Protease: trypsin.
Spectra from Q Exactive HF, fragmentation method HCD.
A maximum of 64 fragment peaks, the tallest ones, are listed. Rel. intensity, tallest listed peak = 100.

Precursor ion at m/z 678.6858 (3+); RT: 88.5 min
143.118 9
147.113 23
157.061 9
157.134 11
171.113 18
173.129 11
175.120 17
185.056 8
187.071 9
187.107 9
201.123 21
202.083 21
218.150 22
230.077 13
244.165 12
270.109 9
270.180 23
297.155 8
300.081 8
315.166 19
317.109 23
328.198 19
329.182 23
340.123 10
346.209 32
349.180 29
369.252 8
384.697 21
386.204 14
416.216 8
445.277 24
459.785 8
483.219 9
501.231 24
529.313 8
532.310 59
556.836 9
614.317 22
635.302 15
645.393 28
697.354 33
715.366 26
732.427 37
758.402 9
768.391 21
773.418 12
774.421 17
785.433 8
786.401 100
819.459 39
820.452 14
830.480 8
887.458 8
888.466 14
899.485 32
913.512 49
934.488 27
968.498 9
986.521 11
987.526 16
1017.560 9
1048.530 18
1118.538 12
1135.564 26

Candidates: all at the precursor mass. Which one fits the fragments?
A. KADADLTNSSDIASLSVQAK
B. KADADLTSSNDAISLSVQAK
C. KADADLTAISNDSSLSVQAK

Option C. b and y ion matches: 12 for A, 12 for B and 19 for C.

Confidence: 0.99
Matched peaks:
b8 786.401
y5 532.310
y8 819.459
y7 732.427
b7-H2O 697.354
y3 346.209
b9 899.485
b7-H2O^2 349.180
y6 645.393
y9 934.488
b7 715.366
y11 1135.564
b5 501.231
y4 445.277
y3-NH3 329.182
y1 147.113
int(SND) 317.109
y2 218.150
b6 614.317
int(SN) 202.083
b8-H2O 768.391
y2-NH3 201.123
b8-H2O^2 384.697
y3-H2O 328.198
b3 315.166
y10 1048.530
b4 386.204
int(ND) 230.077
y11-NH3 1118.538
b10 986.521
b10-H2O 968.498
int(AD) 187.071
int(SV) 187.107
b5-H2O 483.219
y15-H2O^2 758.402
b3-H2O 297.155